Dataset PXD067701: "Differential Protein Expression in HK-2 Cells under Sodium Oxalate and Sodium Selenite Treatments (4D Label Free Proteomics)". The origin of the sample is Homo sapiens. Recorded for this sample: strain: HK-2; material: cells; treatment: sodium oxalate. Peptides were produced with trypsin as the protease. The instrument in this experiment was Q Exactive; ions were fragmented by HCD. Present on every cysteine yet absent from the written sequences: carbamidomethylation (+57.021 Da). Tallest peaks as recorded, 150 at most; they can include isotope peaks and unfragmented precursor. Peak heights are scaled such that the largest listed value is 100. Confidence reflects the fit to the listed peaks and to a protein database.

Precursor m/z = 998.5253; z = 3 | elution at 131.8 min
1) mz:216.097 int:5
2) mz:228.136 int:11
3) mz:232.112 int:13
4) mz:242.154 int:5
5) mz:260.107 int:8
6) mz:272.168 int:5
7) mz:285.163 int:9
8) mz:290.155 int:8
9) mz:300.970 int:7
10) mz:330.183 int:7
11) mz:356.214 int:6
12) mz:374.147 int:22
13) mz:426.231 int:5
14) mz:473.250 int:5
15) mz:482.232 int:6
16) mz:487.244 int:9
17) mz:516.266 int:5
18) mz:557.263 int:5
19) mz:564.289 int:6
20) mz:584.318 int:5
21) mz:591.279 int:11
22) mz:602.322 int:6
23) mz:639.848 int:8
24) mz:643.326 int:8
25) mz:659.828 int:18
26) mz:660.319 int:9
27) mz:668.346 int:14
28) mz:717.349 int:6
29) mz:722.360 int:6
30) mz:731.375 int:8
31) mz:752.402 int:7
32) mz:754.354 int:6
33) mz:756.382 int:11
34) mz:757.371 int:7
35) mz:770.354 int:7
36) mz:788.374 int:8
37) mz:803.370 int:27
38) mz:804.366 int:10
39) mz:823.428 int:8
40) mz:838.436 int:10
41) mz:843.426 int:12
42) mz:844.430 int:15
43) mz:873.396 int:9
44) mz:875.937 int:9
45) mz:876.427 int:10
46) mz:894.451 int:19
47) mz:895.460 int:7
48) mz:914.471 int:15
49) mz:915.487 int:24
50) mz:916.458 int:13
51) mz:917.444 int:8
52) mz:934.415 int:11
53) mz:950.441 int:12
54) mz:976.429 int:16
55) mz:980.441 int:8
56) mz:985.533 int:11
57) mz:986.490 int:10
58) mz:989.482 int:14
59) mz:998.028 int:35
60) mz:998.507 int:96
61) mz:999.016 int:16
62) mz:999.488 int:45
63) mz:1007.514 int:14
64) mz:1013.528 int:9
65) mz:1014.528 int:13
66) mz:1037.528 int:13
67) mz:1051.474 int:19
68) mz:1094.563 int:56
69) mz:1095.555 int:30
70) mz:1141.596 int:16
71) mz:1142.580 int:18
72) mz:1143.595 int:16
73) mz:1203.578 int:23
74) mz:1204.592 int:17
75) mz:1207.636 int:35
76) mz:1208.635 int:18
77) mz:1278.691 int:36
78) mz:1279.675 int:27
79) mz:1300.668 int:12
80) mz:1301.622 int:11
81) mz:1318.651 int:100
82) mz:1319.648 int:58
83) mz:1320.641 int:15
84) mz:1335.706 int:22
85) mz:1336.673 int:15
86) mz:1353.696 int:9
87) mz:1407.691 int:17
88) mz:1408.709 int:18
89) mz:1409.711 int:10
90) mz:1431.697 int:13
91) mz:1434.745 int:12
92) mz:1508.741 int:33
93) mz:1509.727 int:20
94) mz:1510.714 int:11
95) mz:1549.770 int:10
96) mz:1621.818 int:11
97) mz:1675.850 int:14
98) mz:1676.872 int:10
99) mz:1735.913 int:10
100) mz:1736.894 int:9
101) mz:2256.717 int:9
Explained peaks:
- 591.279: y5
- 803.370: y7 +PD
- 950.441: y8 +F
- 1051.474: y9 +T
- 1318.651: y12 +PGL
- 659.828: y12 2+
- 1431.697: y13 +L
- 752.402: b7
- 823.428: b8 +A
- 1037.528: b10 +DV
- 1094.563: b11 +G
- 1207.636: b12 +L
- 1278.691: b13 +A
- 639.848: b13 2+
- 1335.706: b14 +G
- 668.346: b14 2+
- 1434.745: b15 +V
- 915.487: b19 2+
- 1203.578: y11-H2O
- 1301.622: y12-NH3
- 228.136: internal-AGV
- 242.154: internal-GLA
- 1208.635: b12 M+1
- 1319.648: y12 M+1
- 1320.641: y12 M+2
Top hit: VLSVSHEADVGLAGVQLPGLTFPDSVDDR (prob. 0.90)
Elemental formula: C131H209N35O45 | Monoisotopic mass: 2992.5142 Da | Matched intensity: 37% | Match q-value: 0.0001 | Source protein: GRIP and coiled-coil domain-containing protein 1 (GCC1, Q96CN9) | Location: 58-86 | Precursor neutral mass: 2992.554 Da | Order taken from the database: V1-E7, D9-V10, P18-G19, P23-D24, S25-R29